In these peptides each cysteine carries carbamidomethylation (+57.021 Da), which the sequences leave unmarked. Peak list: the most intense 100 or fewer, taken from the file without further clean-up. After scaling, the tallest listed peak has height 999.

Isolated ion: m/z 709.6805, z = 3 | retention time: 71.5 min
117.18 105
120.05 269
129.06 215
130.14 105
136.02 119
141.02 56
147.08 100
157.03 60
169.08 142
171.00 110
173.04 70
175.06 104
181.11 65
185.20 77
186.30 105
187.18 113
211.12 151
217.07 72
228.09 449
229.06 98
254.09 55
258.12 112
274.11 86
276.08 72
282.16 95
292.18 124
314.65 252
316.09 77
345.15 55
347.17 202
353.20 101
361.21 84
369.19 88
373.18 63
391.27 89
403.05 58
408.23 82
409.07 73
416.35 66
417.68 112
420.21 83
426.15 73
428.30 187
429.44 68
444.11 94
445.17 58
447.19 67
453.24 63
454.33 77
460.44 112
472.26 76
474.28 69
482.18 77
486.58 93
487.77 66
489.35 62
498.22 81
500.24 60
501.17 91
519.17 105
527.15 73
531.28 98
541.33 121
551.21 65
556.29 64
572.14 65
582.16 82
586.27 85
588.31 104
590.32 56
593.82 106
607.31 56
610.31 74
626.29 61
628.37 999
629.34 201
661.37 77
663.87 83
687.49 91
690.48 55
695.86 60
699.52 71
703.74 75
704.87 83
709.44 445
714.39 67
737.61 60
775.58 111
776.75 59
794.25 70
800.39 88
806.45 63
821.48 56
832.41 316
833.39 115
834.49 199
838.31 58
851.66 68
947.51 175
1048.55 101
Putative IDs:
#1 VQYQSLDASSTDGFPALAEK	near certain, 99%
Modifications: none; Monoisotopic mass: 2126.0168 Da; Cleavages seen: 14 of 19; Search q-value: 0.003; Neutral mass: 2126.020 Da; Residues whose order the peaks leave open: V1-Q2, S5-L6, D7-S10
Annotation:
120.05: immonium F
129.06: y1-18
136.02: immonium Y
147.08: y1
211.12: b2-17
228.09: b2
258.12: y2-18
276.08: y2
347.17: y3
373.18: b3-18
391.27: b3
460.44: y4
501.17: b4-18
519.17: b4
531.28: y5
588.31: b5-18
628.37: y6
629.34: y6 isotope
704.87: y14^2+
775.58: y7
776.75: y7 isotope
832.41: y8
833.39: y8 isotope
834.49: b7 or b16^2+
947.51: y9
1048.55: y10

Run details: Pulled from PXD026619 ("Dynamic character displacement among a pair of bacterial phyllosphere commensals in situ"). The study's record names Rhizobium sp. Leaf68 and Sphingomonas sp. Leaf257. For digestion, trypsin was used. Spectra were acquired by HCD fragmentation; the instrument was Orbitrap Fusion. Fragment tolerance: 0.5 m/z.